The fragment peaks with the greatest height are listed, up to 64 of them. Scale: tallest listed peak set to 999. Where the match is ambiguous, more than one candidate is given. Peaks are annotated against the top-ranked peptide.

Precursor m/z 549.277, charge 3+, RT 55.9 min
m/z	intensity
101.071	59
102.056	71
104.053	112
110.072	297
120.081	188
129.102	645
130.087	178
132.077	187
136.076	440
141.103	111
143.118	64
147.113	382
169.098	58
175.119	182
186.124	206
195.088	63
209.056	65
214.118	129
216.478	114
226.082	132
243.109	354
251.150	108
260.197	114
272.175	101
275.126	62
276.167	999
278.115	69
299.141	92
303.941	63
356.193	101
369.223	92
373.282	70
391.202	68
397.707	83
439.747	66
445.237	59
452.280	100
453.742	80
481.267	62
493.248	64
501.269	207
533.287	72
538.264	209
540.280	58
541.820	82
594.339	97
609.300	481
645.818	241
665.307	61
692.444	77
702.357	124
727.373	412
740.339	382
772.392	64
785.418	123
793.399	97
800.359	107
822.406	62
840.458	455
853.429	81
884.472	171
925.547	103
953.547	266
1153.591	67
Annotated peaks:
175.119	y1
276.167	y2
538.264	y4
609.300	y5
740.339	y6
853.429	y7
645.818	y11^2+
702.357	y12^2+
243.109	b2
356.193	b3
493.248	b4
665.307	b6
793.399	b7
453.742	b8^2+
226.082	b2-NH3
445.237	b8-NH3^2+
195.088	internal HG
251.150	internal LH
101.071	Q immonium
104.053	M immonium
110.072	H immonium
120.081	F immonium
Suggested sequence: NQLHGDKLMAFDTR
Estimated confidence: firm, 99%
Modified residues: none; Monoisotopic mass: 1644.8042 Da; Share of listed intensity explained: 42%; Bond coverage: 10 of 13; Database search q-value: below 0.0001; Source protein: Guanine nucleotide-binding protein subunit alpha-13 (Gna13, P27601); Residues: 115-128; Species: Mus musculus; Neutral mass: 1644.809 Da

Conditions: In terms of species, the sample is from Mus musculus. Sample details: genotype: wild type; health: healthy. Digestion of the proteins employed trypsin. Mass spectrometer: Q Exactive HF-X. Fragmentation method: HCD.